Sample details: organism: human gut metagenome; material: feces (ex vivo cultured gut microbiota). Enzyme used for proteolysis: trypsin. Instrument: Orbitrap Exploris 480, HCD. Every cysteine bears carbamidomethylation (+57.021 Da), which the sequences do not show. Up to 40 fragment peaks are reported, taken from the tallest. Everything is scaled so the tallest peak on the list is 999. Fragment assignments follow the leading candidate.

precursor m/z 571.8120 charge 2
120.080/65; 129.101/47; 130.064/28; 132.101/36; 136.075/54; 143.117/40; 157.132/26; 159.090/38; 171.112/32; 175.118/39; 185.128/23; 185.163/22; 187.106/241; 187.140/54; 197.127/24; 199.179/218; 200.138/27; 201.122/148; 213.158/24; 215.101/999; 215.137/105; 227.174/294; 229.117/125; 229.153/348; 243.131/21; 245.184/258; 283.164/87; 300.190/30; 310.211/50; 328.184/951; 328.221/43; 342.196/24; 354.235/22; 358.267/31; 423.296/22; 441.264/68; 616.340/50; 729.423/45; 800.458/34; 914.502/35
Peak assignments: 175.118 (y1), 201.122 (a2), 229.117 (b2), 616.340 (y5), 729.423 (y6), 800.458 (y7), 914.502 (y8)
Putative peptide: DLNALEQALR
Assignment confidence: 0.85
Also possible: none close
PTMs: none
Calculated mass: 1141.6091 Da
Bond coverage: 5 of 9
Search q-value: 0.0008
Observed mass: 1141.609 Da
Order taken from the database: D1-L2, E6-L9